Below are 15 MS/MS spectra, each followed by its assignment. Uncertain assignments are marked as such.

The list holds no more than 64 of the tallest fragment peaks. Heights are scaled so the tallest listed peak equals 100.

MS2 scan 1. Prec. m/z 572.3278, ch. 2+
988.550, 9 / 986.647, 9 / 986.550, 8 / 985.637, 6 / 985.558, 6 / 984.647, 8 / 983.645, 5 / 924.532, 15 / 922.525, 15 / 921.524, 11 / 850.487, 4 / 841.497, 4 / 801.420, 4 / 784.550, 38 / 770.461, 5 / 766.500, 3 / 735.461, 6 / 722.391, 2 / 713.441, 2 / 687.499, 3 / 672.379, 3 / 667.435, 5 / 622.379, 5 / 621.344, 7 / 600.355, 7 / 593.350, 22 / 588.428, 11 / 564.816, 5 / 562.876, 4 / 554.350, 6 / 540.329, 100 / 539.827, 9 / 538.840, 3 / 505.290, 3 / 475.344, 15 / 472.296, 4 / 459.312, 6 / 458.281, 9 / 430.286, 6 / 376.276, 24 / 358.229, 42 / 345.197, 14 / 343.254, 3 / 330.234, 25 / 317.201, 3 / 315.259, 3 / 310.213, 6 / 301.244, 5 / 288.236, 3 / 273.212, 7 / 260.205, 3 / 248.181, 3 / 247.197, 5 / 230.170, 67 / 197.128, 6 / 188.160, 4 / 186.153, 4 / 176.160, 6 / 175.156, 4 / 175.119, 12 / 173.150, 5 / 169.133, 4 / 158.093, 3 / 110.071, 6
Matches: no reliable match

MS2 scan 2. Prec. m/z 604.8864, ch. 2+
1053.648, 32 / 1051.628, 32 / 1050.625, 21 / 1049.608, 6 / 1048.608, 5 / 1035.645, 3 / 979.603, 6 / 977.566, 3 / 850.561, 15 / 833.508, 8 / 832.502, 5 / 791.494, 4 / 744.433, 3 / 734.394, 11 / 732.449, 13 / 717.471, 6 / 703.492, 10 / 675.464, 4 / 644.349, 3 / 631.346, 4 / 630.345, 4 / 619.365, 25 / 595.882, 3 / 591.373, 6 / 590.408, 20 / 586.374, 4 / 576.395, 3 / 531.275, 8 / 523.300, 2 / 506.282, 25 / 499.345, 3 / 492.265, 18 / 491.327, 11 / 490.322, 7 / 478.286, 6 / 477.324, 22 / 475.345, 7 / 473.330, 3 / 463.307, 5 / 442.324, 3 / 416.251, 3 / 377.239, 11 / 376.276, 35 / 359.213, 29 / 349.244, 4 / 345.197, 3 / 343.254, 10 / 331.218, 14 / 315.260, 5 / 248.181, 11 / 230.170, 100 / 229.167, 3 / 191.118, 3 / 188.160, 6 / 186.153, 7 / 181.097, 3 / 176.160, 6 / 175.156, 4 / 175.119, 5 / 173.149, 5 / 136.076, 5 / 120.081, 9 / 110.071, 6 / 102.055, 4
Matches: no confident match

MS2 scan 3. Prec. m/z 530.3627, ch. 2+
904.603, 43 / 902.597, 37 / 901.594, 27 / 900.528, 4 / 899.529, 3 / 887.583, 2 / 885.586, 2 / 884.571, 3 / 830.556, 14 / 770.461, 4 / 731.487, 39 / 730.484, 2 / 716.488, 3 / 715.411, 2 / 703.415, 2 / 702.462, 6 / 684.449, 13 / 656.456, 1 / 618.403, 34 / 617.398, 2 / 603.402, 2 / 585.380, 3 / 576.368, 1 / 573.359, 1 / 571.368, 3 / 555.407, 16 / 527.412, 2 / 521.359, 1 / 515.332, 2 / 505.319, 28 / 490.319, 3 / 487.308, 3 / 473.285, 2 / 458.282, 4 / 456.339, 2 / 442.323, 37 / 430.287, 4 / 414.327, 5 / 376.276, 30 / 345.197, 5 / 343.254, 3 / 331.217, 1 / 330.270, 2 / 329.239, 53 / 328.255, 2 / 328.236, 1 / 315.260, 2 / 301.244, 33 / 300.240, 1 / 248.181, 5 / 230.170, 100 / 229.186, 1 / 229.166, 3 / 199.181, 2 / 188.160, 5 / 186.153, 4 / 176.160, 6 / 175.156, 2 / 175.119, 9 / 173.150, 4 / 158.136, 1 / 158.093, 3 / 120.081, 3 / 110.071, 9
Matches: no confident match

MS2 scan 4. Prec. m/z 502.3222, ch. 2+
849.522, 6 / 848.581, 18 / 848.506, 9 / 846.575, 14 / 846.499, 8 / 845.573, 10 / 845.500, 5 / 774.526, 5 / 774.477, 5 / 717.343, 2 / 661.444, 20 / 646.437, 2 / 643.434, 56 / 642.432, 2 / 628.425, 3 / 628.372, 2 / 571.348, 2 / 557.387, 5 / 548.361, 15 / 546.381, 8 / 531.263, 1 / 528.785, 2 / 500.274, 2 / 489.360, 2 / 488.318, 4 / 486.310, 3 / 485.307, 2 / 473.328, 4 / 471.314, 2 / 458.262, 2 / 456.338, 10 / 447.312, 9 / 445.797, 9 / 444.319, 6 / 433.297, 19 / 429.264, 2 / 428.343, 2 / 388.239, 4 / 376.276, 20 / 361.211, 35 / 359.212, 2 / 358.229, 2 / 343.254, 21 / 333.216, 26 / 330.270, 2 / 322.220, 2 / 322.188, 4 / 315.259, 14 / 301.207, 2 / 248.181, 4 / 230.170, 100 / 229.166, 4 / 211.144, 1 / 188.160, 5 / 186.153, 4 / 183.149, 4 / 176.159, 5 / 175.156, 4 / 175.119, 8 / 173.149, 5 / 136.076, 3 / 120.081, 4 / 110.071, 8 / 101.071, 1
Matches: no peptide assigned

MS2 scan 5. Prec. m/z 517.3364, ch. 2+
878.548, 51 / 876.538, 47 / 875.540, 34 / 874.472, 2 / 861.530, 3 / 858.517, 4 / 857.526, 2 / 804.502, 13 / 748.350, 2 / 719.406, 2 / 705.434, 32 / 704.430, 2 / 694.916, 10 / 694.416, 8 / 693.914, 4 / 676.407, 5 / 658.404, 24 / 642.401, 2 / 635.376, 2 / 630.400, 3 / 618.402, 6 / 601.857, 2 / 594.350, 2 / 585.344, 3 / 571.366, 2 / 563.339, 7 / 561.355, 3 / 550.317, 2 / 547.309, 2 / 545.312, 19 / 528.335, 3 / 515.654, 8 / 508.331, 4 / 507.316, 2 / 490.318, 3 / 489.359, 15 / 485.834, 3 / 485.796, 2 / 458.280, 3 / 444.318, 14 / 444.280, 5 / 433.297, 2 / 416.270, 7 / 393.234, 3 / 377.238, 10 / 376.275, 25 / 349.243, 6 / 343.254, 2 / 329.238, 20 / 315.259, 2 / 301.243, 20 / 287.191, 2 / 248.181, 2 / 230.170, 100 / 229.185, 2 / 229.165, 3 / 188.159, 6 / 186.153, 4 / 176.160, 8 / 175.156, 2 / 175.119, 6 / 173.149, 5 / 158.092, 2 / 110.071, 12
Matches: no confident match

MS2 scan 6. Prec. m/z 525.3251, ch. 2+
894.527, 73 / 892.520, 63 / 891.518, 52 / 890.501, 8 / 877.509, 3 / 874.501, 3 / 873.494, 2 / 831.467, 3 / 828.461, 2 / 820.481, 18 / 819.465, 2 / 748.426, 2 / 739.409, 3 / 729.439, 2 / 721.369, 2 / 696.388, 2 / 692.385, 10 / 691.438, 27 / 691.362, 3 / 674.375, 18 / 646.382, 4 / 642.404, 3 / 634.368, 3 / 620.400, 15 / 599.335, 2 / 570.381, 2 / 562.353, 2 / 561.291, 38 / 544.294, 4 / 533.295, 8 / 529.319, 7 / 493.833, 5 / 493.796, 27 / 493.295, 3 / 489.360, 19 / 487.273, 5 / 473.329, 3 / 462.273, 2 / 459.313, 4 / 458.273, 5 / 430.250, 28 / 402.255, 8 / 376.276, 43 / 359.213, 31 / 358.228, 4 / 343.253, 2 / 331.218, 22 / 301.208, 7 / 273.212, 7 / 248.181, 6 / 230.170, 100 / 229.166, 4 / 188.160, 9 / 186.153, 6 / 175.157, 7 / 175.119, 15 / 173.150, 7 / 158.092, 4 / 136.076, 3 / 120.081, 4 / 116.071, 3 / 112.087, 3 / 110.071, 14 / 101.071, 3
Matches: none found

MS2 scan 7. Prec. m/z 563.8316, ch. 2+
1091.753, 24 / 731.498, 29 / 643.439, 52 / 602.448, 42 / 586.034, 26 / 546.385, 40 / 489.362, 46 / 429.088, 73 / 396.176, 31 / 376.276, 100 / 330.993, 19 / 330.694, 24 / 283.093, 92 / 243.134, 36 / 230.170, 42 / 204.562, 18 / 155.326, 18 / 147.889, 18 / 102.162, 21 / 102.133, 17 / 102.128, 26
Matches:
#1 [+42.0106]-MVFAFLK[+229.1629] (possible)
Peaks accounted for: 230.17 [cleaved tag], 376.28 [y1], 489.36 [y2]

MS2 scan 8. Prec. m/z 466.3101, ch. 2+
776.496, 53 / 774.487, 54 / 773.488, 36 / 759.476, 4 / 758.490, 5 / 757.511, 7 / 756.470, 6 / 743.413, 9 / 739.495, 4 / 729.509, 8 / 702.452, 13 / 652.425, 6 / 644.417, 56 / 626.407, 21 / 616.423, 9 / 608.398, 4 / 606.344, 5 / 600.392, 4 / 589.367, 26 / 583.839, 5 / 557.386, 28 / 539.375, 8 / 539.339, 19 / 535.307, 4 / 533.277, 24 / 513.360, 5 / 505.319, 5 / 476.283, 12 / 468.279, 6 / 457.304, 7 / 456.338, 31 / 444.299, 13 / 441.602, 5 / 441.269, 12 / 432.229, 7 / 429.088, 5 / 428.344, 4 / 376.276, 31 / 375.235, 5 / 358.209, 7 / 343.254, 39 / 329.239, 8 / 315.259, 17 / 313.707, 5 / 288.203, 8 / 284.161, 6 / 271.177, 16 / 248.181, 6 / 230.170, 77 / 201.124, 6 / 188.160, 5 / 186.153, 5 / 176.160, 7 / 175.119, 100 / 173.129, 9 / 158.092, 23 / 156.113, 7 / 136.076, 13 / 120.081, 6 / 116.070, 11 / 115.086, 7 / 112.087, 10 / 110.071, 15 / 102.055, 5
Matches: unassigned

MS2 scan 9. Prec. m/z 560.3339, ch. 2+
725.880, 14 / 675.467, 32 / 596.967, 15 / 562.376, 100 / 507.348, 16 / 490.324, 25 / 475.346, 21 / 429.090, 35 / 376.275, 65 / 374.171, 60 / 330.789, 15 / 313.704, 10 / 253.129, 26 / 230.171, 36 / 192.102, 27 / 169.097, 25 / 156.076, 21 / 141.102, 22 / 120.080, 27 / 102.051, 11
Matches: no peptide assigned

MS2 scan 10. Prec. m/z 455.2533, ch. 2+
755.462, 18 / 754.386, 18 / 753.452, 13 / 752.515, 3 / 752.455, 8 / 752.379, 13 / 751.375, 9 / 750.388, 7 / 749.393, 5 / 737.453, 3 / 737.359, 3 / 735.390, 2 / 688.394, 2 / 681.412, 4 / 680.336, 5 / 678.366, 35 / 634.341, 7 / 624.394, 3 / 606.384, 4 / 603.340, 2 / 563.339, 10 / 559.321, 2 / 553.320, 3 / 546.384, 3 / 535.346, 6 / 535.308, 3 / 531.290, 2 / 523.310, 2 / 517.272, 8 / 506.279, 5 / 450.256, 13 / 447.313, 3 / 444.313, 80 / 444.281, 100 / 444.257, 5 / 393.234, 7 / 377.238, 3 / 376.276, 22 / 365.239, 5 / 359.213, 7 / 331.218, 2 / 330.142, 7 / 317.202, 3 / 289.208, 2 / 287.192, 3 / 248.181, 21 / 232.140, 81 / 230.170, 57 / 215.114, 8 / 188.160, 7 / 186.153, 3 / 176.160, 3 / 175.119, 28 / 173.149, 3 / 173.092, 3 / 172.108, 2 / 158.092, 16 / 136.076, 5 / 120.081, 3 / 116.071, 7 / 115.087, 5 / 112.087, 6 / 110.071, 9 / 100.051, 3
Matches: unidentified

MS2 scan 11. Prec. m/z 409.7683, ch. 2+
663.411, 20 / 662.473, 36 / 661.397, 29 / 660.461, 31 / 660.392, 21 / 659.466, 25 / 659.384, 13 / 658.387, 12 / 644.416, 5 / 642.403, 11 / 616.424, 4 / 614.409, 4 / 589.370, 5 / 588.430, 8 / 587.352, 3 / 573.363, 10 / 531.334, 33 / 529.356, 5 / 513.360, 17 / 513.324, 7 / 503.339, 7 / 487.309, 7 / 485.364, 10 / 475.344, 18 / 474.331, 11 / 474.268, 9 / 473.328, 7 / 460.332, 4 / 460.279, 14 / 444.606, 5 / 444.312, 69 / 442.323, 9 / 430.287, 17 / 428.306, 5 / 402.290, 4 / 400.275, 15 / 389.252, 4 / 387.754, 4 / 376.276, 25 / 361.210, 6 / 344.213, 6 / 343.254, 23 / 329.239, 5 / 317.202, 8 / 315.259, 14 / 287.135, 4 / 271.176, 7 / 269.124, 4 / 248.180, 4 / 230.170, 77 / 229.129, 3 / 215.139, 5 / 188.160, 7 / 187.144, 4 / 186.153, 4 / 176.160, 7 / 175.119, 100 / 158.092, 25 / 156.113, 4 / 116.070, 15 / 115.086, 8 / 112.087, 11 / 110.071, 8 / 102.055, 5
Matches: unknown

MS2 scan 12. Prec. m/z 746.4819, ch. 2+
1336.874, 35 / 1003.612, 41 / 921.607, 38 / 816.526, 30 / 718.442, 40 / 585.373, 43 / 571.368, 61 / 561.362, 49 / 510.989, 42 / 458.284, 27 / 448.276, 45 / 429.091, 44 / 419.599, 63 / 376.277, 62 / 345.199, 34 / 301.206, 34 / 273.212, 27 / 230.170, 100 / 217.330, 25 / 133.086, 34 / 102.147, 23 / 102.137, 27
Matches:
#1 [+229.1629]-DLLFILTAK[+229.1629] (likely)
Peaks accounted for: 230.17 [cleaved tag], 345.20 [b1], 376.28 [y1], 458.28 [b2], 571.37 [b3], 718.44 [b4], 921.61 [y6]

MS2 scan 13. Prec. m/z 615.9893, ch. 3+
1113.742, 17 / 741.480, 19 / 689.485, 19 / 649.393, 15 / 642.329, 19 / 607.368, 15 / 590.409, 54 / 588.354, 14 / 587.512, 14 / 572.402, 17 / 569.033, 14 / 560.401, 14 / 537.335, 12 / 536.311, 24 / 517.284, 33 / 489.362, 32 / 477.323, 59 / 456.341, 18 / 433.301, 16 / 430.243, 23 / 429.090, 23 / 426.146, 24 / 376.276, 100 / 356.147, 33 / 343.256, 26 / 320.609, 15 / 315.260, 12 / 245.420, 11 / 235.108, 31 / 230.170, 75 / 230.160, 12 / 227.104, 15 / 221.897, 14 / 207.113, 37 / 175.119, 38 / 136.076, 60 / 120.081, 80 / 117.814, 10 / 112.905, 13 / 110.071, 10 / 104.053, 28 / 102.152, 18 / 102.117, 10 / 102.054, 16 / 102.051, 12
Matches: no reliable match

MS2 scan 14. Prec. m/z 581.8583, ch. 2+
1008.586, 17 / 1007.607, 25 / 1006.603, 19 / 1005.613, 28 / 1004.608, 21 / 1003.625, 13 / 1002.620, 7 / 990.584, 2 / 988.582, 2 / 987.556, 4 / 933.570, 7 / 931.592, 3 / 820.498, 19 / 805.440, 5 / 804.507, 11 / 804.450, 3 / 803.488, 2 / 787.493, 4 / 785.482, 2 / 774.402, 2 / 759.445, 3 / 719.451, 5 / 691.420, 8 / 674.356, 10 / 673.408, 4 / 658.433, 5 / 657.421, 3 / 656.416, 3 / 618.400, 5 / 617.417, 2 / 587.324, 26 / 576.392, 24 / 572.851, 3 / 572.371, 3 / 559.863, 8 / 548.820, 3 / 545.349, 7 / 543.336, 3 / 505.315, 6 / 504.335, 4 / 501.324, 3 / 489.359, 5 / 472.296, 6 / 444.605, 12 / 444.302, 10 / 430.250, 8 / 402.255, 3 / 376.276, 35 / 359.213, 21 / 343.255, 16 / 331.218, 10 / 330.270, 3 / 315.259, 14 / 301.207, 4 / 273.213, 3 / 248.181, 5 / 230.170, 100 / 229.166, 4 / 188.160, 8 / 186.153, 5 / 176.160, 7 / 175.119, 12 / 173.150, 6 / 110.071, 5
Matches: unknown

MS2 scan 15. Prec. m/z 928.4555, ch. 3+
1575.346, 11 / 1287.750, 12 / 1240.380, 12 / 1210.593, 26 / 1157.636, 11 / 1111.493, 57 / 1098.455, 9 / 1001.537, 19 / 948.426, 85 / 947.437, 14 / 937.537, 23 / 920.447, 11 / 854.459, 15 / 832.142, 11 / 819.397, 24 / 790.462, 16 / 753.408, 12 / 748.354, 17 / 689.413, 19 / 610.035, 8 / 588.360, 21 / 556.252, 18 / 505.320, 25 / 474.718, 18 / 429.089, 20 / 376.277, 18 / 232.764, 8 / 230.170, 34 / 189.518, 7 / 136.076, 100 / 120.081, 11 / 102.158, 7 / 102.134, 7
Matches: not identified

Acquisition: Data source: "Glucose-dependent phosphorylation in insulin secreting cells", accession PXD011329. The sample material stems from Rattus norvegicus. The study asks how glucose stimulation changes protein phosphorylation and kinase activity over time in insulin-secreting rat beta-cells. INS-1E cells were exposed to high glucose (16.7 mM) or kept at low glucose (2.5 mM) for 5, 30 and 60 min. Samples were TMT10plex-multiplexed, so each run holds several conditions, and both phospho-enriched and non-enriched fractions were analysed. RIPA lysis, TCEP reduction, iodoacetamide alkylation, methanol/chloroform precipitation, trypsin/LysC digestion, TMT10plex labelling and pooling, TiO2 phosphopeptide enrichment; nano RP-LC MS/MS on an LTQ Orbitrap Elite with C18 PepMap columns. Peptides were produced with trypsin as the protease. The instrument used was LTQ Orbitrap Elite.